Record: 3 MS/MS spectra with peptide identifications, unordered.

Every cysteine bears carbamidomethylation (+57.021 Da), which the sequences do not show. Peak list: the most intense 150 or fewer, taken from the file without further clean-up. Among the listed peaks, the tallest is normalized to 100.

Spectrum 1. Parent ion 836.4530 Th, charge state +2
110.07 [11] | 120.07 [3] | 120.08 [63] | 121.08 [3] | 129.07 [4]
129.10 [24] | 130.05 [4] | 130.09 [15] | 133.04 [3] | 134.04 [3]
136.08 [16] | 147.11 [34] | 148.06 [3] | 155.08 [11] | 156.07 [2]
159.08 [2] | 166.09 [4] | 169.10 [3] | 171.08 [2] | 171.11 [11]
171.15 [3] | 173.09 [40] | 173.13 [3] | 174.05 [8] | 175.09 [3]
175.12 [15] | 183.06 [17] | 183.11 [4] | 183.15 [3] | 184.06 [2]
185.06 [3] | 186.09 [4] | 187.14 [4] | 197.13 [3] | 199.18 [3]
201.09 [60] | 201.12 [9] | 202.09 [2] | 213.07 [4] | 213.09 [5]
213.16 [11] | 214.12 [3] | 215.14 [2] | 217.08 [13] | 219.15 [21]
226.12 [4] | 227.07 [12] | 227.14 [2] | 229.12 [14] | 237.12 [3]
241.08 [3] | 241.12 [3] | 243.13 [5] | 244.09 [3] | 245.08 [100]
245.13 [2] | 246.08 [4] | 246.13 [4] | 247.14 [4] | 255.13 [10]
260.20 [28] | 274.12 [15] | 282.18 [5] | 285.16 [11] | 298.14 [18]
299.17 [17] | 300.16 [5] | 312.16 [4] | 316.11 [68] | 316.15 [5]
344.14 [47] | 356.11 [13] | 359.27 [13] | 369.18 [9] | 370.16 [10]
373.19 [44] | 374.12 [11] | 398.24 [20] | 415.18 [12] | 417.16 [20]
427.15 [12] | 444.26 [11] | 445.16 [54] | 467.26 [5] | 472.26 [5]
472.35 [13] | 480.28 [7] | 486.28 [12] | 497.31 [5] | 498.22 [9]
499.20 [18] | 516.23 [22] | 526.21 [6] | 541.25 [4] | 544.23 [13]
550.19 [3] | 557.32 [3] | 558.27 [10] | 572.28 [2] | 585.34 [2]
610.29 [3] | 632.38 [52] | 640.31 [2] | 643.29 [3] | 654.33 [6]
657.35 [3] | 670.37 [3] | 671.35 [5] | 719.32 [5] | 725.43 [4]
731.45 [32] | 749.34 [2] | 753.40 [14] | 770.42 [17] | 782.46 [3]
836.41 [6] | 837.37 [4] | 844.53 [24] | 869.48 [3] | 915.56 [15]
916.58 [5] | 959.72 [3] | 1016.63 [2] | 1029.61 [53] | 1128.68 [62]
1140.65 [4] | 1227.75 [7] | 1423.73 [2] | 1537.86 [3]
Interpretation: AEDEVVNALVCLVLK [99%]
Mods: only the fixed ones
Elemental formula: C73H126N18O24S
Bond coverage: 13 of 14
Matched peaks: 245.08 int(ED), 316.11 b3, 1128.68 y10, 201.09 b2, 445.16 b4, 1029.61 y9, 632.38 y5, 344.14 int(DEV), 373.19 int(LVC), 173.09 a2, 147.11 y1, 731.45 y6, 260.20 y2, 129.10 y1-H2O, 844.53 y7, 516.23 a5, 398.24 int(VNAL), 417.16 a4, 299.17 int(NAL), 130.09 y1-NH3, 915.56 y8, 274.12 int(CL), 229.12 int(EV), 544.23 b5, 217.08 int(ED-CO), 356.11 int(EDE-H2O), 359.27 y3, 472.35 y4, 486.28 int(LVCL), 227.07 int(ED-H2O), 427.15 b4-H2O, 285.16 int(VNA), 213.16 int(LV), 374.12 int(EDE), 201.12 int(EV-CO), 1227.75 y11, 526.21 b5-H2O, 472.26 int(VCLV), 186.09 int(NA), 246.13 int(CL-CO), 246.08 int(ED) M+1, 643.29 b6, 133.04 immonium C(cam), 214.12 int(VN), 202.09 b2 M+1

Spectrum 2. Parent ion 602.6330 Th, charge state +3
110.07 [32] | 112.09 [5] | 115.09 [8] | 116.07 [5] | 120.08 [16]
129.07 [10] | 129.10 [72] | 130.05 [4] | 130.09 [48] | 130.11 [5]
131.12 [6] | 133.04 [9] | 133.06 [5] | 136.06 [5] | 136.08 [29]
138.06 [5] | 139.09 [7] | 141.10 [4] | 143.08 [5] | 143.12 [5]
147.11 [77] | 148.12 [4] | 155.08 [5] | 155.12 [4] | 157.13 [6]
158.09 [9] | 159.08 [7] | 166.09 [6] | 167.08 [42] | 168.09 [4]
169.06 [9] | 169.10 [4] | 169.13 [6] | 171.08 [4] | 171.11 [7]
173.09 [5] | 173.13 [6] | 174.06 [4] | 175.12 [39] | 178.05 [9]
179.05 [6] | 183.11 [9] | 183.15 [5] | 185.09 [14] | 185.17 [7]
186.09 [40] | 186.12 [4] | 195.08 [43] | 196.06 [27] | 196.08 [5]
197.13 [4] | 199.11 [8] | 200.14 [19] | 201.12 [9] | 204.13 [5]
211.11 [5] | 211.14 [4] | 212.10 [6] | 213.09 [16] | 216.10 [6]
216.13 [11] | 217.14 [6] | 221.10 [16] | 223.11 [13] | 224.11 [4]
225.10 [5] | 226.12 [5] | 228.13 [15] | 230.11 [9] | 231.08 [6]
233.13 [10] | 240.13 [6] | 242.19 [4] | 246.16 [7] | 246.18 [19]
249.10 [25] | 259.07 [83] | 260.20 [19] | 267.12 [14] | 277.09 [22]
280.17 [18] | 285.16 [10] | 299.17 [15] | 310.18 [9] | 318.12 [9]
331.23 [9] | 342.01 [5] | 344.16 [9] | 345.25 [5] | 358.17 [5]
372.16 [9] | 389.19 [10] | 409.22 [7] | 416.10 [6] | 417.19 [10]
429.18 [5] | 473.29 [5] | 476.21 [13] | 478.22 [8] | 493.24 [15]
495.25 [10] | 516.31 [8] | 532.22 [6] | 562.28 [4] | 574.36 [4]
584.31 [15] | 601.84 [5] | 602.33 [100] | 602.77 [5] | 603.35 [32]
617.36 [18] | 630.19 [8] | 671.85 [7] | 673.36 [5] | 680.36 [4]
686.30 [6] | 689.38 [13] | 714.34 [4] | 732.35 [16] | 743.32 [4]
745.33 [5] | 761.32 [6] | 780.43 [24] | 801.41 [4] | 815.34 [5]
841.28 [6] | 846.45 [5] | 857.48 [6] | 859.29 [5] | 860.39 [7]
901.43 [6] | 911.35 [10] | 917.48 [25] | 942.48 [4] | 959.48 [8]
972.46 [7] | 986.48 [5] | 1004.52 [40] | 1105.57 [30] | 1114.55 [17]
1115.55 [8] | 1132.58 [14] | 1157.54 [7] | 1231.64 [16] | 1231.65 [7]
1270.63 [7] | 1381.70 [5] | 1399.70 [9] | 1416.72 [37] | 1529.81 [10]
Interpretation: EM[+15.9949]IGQVQSHYTGQALK [99%]
Mods: oxidation on M2
Elemental formula: C77H124N22O26S
Bond coverage: 13 of 15
Matched peaks: 259.07 b2-H2O, 147.11 y1, 129.10 y1-H2O, 130.09 y1-NH3, 1004.52 y9, 1416.72 y13, 110.07 immonium H, 136.08 immonium Y, 917.48 y8, 780.43 y7, 277.09 b2, 260.20 y2, 617.36 y6, 213.09 b2-CH4SO, 1231.64 y11, 299.17 int(IGQ), 1132.58 y10, 285.16 int(GQV), 1529.81 y14, 372.16 b3-H2O, 331.23 y3, 1399.70 y13-NH3, 516.31 y5, 671.85 y12-NH3^2, 358.17 int(TGQA), 130.11 y1-H2O M+1, 429.18 b4-H2O, 148.12 y1 M+1, 242.19 y2-H2O, 680.36 y12^2

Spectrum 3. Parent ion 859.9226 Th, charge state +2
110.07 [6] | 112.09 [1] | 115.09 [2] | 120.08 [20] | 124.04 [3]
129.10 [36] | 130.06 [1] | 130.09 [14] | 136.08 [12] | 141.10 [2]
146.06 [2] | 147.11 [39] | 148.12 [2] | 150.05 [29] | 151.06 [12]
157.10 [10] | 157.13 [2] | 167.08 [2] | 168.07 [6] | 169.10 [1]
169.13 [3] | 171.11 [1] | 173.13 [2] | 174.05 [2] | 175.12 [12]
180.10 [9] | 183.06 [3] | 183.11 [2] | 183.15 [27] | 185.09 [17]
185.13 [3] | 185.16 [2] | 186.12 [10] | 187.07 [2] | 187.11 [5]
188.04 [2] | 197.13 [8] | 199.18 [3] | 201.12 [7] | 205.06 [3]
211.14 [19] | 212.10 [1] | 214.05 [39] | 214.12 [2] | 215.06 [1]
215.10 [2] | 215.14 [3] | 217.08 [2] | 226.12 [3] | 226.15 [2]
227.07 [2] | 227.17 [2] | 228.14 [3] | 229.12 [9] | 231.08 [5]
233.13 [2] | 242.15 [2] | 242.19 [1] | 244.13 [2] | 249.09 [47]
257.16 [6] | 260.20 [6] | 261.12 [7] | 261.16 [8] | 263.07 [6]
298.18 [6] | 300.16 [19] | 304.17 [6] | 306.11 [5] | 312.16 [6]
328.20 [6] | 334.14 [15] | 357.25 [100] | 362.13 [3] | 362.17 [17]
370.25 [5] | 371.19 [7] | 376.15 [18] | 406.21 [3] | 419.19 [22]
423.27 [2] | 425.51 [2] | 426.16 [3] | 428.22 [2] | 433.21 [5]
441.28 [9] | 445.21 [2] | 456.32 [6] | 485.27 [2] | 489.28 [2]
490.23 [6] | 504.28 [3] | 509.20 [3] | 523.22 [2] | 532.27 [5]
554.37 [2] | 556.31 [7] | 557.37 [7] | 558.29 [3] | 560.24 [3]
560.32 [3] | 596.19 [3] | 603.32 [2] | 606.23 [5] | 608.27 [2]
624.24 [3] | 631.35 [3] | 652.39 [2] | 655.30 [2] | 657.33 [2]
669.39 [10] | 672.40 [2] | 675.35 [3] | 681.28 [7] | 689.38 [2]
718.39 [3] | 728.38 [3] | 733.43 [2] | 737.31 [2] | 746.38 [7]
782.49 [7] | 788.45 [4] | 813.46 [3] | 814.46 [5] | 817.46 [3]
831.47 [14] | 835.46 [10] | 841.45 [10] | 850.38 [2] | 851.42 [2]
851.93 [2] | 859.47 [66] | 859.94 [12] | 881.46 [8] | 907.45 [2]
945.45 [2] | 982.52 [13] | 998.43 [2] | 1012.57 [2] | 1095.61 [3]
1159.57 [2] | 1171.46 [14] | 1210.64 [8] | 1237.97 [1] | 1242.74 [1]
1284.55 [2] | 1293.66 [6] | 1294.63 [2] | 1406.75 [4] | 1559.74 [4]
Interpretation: TM[+15.9949]LM[+15.9949]DLFYDTVPIK [99%]
Mods: oxidation on M2 and oxidation on M4
Elemental formula: C78H123N15O24S2
Bond coverage: 12 of 13
Matched peaks: 357.25 y3, 249.09 b2, 147.11 y1, 129.10 y1-H2O, 120.08 immonium F, 376.15 int(LM[+15.9949]D), 185.09 b2-CH4SO, 362.17 b3, 130.09 y1-NH3, 982.52 y8, 136.08 immonium Y, 835.46 y7, 1210.64 y10, 557.37 y5, 298.18 b3-CH4SO, 260.20 y2, 456.32 y4, 606.23 b5-H2O, 231.08 b2-H2O, 1406.75 y12-CH4SO, 509.20 b4, 426.16 int(FYD), 624.24 b5, 560.24 b5-CH4SO, 1095.61 y9, 672.40 y6, 737.31 b6, 148.12 y1 M+1, 445.21 b4-CH4SO, 242.19 y2-H2O

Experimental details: Organisms in this study: Spodoptera frugiperda and Trichoplusia ni. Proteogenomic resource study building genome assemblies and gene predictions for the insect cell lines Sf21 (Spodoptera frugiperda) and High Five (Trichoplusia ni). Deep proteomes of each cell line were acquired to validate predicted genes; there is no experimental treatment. The protease here was trypsin. Processing: isotope clusters collapsed and converted to charge 1; other peaks left as measured.